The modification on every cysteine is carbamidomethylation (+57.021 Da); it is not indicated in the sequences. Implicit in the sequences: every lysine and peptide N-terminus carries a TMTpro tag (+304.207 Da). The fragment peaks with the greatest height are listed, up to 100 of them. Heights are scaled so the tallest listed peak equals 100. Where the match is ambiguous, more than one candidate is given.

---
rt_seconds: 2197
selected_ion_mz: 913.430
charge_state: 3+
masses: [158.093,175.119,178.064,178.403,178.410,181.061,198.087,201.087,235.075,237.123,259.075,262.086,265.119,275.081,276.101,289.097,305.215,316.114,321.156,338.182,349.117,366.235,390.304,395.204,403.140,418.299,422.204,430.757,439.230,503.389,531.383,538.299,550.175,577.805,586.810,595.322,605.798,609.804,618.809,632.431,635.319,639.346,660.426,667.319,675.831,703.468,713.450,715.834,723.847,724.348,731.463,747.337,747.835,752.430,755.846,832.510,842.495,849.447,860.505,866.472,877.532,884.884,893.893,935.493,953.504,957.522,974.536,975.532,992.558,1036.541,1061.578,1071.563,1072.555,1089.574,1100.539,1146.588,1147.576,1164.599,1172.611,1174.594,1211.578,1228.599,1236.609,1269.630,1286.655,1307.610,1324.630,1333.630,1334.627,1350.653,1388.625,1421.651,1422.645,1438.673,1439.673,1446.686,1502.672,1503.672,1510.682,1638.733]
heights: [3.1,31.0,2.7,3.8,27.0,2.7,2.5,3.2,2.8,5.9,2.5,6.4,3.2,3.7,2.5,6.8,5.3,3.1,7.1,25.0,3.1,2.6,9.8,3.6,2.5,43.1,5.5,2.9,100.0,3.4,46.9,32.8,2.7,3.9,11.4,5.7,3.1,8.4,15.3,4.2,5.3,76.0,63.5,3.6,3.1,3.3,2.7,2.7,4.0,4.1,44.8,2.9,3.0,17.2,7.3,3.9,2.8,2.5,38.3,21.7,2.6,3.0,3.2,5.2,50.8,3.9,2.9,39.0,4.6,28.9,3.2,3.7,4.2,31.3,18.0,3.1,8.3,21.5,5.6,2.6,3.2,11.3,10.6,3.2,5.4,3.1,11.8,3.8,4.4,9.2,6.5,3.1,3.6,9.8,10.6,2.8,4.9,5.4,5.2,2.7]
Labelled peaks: 175.12 (y1), 338.18 (y2), 439.23 (y3), 538.30 (y4), 639.35 (y5), 752.43 (y6), 866.47 (y7), 953.50 (y8), 1100.54 (y9), 1228.60 (y10), 1388.63 (y11), 1502.67 (y12), 418.30 (b1), 531.38 (b2), 660.43 (b3), 731.46 (b4), 860.51 (b5), 975.53 (b6), 1089.57 (b7), 1236.61 (b8), 1350.65 (b9), 1510.68 (b10), 1638.73 (b11), 158.09 (y1-NH3), 321.16 (y2-NH3), 422.20 (y3-NH3), 849.45 (y7-NH3), 935.49 (y8-H2O), 1036.54 (y9-CH4SO), 1164.60 (y10-CH4SO), 1211.58 (y10-NH3), 605.80 (y10-H2O++), 1324.63 (y11-CH4SO), 1438.67 (y12-CH4SO), 713.45 (b4-H2O), 842.50 (b5-H2O), 957.52 (b6-H2O), 1071.56 (b7-H2O), 1072.56 (b7-NH3), 1172.61 (b8-CH4SO), 1286.66 (b9-CH4SO), 1333.63 (b9-NH3), 1446.69 (b10-CH4SO), 390.30 (a1), 503.39 (a2), 632.43 (a3), 703.47 (a4), 832.51 (a5), 1061.58 (a7), 201.09 (internal-EA), 235.08 (internal-M(+15.99)S), 237.12 (internal-TY-CO), 262.09 (internal-NM(+15.99)), 265.12 (internal-TY), 275.08 (internal-NC), 276.10 (internal-QM(+15.99)), 289.10 (internal-CQ), 316.11 (internal-AED), 349.12 (internal-M(+15.99)SN), 403.14 (internal-NCQ), 550.18 (internal-M(+15.99)NCQ), 305.22 (intact tag), 1334.63 (b9-NH3 M+1), 1439.67 (y12-CH4SO M+1), 1503.67 (y12 M+1)
Sequence: LIEAEDNM(+15.99)NCQM(+15.99)SNITVTYR
Certainty: firm, 99%
Modified residues: oxidation on M8 and oxidation on M12
Elemental formula: C106[13C]7H185N29[15N]2O41S3
Backbone bonds with an ion: 19 of 19
Protein match: Small nuclear ribonucleoprotein Sm D3 (SNRPD3, P62318)
Protein's organism: Homo sapiens
Precursor neutral mass: 2737.268 Da

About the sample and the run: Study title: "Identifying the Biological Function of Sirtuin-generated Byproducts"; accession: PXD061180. The sample was sourced from Homo sapiens. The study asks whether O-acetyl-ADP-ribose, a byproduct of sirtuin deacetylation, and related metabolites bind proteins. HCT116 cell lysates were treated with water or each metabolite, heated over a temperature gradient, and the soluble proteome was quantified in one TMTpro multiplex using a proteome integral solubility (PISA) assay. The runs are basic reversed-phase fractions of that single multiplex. Digestion protease: trypsin. Mass spectrometer: Orbitrap Fusion Lumos. Fragmentation method: HCD.